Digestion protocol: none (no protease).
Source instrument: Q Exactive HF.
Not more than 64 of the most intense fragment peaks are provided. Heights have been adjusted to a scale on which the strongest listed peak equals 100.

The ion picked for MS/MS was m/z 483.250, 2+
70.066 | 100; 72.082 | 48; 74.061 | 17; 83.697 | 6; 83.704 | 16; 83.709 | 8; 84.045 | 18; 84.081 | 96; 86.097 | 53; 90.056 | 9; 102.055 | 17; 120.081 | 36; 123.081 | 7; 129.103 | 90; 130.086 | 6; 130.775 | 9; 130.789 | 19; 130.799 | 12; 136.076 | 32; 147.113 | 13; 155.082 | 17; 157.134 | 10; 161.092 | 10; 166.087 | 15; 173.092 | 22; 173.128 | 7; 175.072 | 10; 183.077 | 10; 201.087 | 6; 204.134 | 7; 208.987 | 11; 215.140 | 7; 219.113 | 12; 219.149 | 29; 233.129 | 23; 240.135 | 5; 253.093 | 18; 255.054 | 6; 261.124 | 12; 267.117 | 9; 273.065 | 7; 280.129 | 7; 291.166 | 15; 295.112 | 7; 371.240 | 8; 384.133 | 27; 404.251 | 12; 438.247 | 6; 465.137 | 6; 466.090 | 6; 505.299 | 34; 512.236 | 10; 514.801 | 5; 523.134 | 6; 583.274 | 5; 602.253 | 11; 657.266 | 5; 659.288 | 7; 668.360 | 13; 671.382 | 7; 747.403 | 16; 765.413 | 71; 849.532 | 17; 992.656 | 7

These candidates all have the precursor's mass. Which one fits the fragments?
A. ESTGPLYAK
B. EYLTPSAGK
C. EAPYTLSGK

(C)

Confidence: 0.99
Peak annotations: imm(P) 70.066, imm(T) 74.061, imm(E-H2O) 84.045, imm(K-NH3) 84.081, imm(L/I) 86.097, a1 102.055, y1-H2O 129.103, y1-NH3 130.086, imm(Y) 136.076, y1 147.113, a2 173.092, b2-H2O 183.077, b2 201.087, y2 204.134, b3-H2O 280.129, y3 291.166, y4 404.251, y5 505.299, y6 668.360, y7-H2O 747.403, y7 765.413